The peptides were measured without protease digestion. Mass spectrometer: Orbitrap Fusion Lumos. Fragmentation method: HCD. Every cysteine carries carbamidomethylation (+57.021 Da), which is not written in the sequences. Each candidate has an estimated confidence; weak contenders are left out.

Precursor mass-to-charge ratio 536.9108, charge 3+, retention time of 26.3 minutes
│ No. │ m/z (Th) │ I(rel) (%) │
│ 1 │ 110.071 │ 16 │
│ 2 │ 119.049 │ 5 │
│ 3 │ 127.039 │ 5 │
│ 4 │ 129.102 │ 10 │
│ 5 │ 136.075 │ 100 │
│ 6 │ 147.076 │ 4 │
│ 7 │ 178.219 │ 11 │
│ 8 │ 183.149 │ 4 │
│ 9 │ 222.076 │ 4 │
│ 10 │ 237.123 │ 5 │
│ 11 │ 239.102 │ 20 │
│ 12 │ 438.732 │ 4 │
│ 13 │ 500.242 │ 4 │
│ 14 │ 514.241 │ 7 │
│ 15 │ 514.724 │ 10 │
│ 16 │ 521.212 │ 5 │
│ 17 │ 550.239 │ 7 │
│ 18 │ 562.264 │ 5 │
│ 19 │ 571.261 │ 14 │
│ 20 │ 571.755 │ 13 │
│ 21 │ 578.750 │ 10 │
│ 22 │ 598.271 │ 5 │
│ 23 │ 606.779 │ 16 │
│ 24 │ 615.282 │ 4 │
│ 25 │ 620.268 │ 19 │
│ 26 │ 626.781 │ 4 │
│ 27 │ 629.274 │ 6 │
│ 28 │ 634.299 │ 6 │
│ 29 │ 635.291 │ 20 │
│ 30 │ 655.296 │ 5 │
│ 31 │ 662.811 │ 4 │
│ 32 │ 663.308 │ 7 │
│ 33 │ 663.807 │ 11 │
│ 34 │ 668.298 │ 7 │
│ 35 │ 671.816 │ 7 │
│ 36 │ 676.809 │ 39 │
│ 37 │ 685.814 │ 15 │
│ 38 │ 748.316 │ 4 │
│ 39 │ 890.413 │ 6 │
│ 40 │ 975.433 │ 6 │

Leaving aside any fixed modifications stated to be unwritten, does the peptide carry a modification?
No modifications to list.

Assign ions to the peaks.
y2+ 239.102; y9+ 975.433; y15++ 748.316; b7+ 634.299; b9+ 890.413; b10++ 514.241; b11++ 571.261; b12++ 606.779; b13++ 635.291; b14++ 685.814; b12-NH3++ 598.271; b13-NH3++ 626.781; b14-H2O++ 676.809; a2+ 183.149; int(PGGHGD) 521.212; immonium H 110.071; immonium Y 136.075

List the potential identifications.
1. LPGGHGDQQHNAGTYG - high, 99%